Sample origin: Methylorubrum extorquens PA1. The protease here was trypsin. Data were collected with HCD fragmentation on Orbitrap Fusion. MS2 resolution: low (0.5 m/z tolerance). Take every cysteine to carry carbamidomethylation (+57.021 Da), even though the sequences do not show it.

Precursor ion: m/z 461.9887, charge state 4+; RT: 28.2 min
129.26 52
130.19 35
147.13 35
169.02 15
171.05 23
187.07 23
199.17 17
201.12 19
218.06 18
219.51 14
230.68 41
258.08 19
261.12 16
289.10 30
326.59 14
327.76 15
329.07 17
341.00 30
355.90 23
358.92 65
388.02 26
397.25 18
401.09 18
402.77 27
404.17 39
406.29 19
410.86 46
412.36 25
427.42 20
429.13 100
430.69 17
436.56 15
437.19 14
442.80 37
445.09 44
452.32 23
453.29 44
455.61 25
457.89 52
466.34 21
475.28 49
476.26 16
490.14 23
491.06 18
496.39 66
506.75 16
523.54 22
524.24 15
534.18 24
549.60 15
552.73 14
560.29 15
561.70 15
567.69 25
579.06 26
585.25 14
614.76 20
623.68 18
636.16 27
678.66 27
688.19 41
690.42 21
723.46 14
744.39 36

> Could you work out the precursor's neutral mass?
Result 1843.926 Da; calc: (m/z − 1.00728) × 4.

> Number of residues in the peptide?
A total of 17 residues.

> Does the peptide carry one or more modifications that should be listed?
Negative.

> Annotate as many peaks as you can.
ion	m/z
y1+ +K	147.13
y2+ +A	218.06
y3+ +A	289.10
y4+ +D	404.17
y5+ +A	475.28
y7+ +NV	688.19
y13++	690.42
b3+ +KAE	329.07
b4+ +H	466.34
b6++ +EG	326.59
y2-NH3+	201.12
y5+ M+1	476.26

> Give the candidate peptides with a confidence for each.
KAEHEGFKVMNVADAAK
Confidence: 99%
Other candidates: none in contention

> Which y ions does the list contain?
y1, y2, y3, y4, y5, y7 and y13.